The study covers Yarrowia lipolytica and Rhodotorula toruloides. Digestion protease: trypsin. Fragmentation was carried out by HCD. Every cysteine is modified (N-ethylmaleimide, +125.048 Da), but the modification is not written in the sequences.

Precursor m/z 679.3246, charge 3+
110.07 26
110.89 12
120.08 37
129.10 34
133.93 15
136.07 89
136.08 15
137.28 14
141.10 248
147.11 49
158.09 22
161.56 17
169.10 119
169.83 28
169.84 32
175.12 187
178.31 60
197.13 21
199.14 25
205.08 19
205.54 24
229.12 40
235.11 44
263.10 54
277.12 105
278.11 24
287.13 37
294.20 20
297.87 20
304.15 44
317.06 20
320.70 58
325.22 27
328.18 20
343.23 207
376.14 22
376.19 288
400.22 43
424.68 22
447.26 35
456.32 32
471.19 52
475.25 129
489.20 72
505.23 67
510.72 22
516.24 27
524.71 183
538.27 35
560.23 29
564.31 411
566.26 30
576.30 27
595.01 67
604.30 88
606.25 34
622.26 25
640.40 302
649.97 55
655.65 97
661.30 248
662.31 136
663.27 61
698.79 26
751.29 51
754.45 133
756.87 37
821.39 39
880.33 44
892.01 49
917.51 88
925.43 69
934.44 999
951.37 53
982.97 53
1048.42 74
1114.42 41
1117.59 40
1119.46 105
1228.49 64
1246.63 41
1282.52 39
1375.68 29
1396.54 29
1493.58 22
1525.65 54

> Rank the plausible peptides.
#1 APPEEHEEEAYNPSLPVK - high

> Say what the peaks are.
110.07: imm H, 129.10: y1-H2O, 136.07: imm Y, 141.10: a2, 147.11: y1, 169.10: b2, 197.13: internal PV, 235.11: internal AY, 278.11: internal YN, 320.70: y6++, 325.22: y3-H2O, 343.23: y3, 456.32: y4, 524.71: b9++, 560.23: b10++, 640.40: y6, 655.65: y17+++, 661.30: b6, 698.79: b12++, 751.29: internal PEEHEE, 754.45: y7, 756.87: y13++, 821.39: y14++, 917.51: y8, 925.43: y16-H2O++, 934.44: y16++, 982.97: y17++, 1048.42: b9, 1117.59: y10, 1119.46: b10, 1246.63: y11, 1282.52: b11, 1375.68: y12, 1396.54: b12